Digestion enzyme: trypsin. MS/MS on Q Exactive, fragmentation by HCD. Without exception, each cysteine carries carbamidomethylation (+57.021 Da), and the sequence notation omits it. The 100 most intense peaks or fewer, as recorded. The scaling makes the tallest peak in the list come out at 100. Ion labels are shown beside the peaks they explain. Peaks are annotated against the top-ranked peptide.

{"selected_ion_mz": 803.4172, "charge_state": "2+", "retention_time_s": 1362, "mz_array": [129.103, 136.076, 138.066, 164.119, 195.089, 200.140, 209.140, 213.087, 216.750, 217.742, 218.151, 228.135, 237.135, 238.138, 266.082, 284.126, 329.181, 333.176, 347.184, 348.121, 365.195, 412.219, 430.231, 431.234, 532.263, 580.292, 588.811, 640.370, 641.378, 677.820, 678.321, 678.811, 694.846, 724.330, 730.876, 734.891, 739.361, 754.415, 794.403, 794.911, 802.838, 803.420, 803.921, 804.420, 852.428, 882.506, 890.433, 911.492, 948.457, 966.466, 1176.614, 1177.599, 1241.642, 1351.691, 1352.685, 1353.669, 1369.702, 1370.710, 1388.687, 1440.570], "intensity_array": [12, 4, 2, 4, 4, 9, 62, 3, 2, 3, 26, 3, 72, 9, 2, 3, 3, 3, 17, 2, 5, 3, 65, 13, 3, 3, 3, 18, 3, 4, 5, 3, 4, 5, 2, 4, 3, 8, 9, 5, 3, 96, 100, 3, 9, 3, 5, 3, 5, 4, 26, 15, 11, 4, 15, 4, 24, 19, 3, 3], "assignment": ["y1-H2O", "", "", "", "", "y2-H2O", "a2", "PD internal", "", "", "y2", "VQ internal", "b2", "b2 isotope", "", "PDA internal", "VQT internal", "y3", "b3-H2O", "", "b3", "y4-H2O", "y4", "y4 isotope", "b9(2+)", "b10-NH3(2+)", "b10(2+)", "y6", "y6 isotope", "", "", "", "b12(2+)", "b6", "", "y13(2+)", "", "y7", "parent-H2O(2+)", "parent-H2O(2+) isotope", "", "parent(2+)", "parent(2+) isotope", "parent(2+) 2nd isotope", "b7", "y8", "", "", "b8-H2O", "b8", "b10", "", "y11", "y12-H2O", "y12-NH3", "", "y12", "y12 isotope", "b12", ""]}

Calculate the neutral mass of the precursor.
With 1.00728 as the proton mass, (m/z − 1.00728) × 2 = 1604.820 Da.

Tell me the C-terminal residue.
K (lysine).

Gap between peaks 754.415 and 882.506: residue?
That is a gap of 128.091, so it matches lysine (K) (residue mass 128.095).

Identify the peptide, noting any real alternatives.
HVQTEEKNPLPDAK
Estimated confidence: 0.99
Not ruled out: none in contention

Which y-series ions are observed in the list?
y2, y3, y4, y6, y7, y8, y11, y12 and y13.

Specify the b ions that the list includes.
b2, b3, b6, b7, b8, b9, b10 and b12.